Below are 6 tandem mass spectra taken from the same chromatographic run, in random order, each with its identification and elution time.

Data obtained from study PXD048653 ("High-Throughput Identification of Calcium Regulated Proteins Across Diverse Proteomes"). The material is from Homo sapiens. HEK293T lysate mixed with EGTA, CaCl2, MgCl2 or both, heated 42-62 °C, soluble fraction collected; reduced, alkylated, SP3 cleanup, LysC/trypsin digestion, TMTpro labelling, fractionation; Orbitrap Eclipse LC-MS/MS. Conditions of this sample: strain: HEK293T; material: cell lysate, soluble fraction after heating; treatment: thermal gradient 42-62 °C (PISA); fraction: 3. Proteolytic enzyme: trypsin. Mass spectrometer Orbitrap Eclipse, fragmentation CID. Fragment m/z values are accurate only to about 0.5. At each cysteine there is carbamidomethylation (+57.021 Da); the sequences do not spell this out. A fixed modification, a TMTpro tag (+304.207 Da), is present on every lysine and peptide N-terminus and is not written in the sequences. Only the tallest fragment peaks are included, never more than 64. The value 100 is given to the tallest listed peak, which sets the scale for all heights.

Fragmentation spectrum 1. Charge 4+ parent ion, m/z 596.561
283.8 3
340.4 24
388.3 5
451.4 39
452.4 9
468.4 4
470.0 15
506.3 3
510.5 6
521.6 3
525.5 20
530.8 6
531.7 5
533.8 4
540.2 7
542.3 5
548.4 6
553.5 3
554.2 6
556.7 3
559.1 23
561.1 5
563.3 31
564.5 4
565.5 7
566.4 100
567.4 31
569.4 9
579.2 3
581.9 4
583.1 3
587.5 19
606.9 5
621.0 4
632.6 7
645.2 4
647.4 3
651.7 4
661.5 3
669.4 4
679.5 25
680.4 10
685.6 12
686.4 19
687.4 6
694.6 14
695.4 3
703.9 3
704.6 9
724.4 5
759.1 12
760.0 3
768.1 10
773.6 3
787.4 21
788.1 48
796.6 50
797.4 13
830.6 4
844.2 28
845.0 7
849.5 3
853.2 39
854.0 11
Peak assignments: y1 +K at 451.4; y2 +D at 566.4; y3 +L at 679.5; y3++ at 340.4; y7++ at 563.3; b1 +Y at 468.4; b3 +MS at 686.4; b9++ at 694.6; b10++ +F at 768.1; b11++ +G at 796.6; b12++ +I at 853.2; y2-H2O at 548.4; y3-H2O at 661.5; b9-H2O++ at 685.6; b10-H2O++ at 759.1; b11-H2O++ at 787.4; b12-H2O++ at 844.2; y1 iso1 at 452.4; y2 iso1 at 567.4; y3 iso1 at 680.4; b3 iso1 at 687.4
Candidate sequences:
* YMSPM(ox)EAQEFGILDK, probability 90%
* YM(ox)SPMEAQEFGILDK, probability 5%
tR = 121.9 min

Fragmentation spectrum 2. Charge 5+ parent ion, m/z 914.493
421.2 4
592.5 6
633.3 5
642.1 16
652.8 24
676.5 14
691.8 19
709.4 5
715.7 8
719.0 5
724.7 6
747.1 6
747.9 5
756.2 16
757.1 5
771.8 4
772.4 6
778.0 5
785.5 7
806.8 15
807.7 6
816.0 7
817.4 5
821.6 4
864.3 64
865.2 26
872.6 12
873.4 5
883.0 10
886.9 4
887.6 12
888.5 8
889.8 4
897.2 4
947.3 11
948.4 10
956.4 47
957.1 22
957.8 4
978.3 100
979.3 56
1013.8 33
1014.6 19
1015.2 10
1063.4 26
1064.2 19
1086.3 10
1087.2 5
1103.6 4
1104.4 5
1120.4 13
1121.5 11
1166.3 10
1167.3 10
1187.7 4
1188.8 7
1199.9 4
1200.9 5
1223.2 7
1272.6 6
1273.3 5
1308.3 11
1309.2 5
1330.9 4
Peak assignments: y11++ at 821.6; y14++ +PDT at 978.3; y15++ +A at 1013.8; b5++ at 592.5; b6++ +V at 642.1; b7++ +V at 691.8; b8++ +E at 756.2; b9++ +T at 806.8; b10++ +D at 864.3; b12++ +PS at 956.4; b14++ +PY at 1086.3; b15++ +C at 1166.3; y16++ or y25+++ at 1063.4
Candidate sequences:
* AVEFKVVETDPSPYCIVAPDTVIHCEGEPIKR, probability 99%
tR = 127.8 min

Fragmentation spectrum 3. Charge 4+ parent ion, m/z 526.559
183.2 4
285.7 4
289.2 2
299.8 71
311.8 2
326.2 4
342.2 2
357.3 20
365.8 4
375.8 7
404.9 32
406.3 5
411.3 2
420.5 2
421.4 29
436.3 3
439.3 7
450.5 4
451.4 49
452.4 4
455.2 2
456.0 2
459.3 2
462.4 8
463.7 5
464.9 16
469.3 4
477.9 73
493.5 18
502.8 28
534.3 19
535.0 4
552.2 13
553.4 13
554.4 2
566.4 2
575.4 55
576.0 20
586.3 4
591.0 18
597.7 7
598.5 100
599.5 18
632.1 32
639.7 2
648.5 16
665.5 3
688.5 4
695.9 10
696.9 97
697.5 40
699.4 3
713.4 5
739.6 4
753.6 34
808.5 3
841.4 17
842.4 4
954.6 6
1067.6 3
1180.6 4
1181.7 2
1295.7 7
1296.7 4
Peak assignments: y1 +K at 451.4; y2 +F at 598.5; y2++ at 299.8; y4 +PI at 808.5; y4++ at 404.9; y5++ +D at 462.4; y7++ +IL at 575.4; y8++ +L at 632.1; y9++ +Q at 695.9; b1 +T at 406.3; b3 +FC at 713.4; b3++ at 357.3; b4 +Q at 841.4; b4++ at 421.4; b5 +L at 954.6; b5++ at 477.9; b6 +I at 1067.6; b6++ at 534.3; b7 +L at 1180.6; b7++ at 591.0; b8 +D at 1295.7; b8++ at 648.5; b9++ +P at 696.9; b10++ +I at 753.6; y1 iso1 at 452.4; y2 iso1 at 599.5; b4 iso1 at 842.4; b7 iso1 at 1181.7; b8 iso1 at 1296.7
Candidate sequences:
* TFCQLILDPIFK, probability 99%
tR = 170.5 min

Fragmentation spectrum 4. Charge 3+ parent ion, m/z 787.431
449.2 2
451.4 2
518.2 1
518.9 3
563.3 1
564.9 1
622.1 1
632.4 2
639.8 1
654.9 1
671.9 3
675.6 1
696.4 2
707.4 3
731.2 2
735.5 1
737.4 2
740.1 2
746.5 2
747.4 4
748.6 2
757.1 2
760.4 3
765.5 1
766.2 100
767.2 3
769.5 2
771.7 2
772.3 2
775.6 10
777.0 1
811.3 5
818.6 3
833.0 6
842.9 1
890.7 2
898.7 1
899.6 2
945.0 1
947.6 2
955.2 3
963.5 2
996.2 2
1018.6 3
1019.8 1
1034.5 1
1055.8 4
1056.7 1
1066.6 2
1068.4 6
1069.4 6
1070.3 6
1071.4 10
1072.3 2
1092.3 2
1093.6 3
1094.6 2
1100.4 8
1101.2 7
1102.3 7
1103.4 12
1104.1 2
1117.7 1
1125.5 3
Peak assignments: y6 at 747.4; y7 +A at 818.6; y9 +AE at 1018.6; y11++ +KV at 775.6; y12++ +D at 833.0; b3 +M(ox)ED at 696.4; b4 +D at 811.3; b6++ +KV at 671.9; b7++ +A at 707.4; b12++ at 963.5; b14++ +IF at 1093.6; y6 iso1 at 748.6; y9 iso1 at 1019.8
Candidate sequences:
* M(ox)EDDKVAEAAIQIFR, probability 99%
tR = 127.7 min

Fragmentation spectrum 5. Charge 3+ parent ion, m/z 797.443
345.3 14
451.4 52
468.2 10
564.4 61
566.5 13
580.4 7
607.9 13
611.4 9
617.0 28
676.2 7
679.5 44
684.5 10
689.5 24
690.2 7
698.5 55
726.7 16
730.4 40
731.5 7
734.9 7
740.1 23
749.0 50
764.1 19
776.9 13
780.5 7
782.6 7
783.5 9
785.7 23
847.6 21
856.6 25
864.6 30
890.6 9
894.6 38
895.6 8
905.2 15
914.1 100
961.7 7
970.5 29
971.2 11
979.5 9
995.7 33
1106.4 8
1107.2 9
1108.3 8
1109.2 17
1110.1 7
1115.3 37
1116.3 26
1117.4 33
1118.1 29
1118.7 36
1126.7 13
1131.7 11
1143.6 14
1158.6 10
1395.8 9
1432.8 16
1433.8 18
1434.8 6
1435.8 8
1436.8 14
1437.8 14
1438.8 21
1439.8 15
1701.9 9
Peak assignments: y1 +K at 451.4; y2 +L at 564.4; y3 +D at 679.5; y5 +SQ at 894.6; y6 +T at 995.7; y7 +Y at 1158.6; y12 at 1701.9; b3 +RLD at 689.5; b3++ at 345.3; b7 at 1131.7; b7++ at 566.5; b8++ +T at 617.0; b9 +Y at 1395.8; b9++ at 698.5; b10++ +T at 749.0; b12++ +SQ at 856.6; b13++ +D at 914.1; b14++ +L at 970.5; b8-H2O++ at 607.9; b10-H2O++ at 740.1; b11-H2O++ at 783.5; b12-H2O++ at 847.6; b13-H2O++ at 905.2; b14-H2O++ at 961.7; y5 iso1 at 895.6
Candidate sequences:
* RLDINTNTYTSQDLK, probability 99%
tR = 66.0 min

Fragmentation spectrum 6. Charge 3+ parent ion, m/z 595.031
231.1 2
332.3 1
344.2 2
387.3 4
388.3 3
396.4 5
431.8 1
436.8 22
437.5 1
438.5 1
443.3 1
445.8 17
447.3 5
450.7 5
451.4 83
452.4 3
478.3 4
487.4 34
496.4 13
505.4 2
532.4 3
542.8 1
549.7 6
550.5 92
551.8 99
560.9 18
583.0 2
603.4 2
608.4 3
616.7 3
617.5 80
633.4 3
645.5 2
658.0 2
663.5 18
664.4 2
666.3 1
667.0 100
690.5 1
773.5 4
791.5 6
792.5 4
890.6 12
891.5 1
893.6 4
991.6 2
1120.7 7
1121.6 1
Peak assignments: y1 +K at 451.4; y2 +V at 550.5; y3 +L at 663.5; b7 at 1120.7; b7++ at 560.9; b8++ +L at 617.5; y2-H2O at 532.4; b7-H2O++ at 551.8; b8-H2O++ at 608.4; y3 iso1 at 664.4
Candidate sequences:
* FPLIQGCLVK, probability 99%
tR = 75.2 min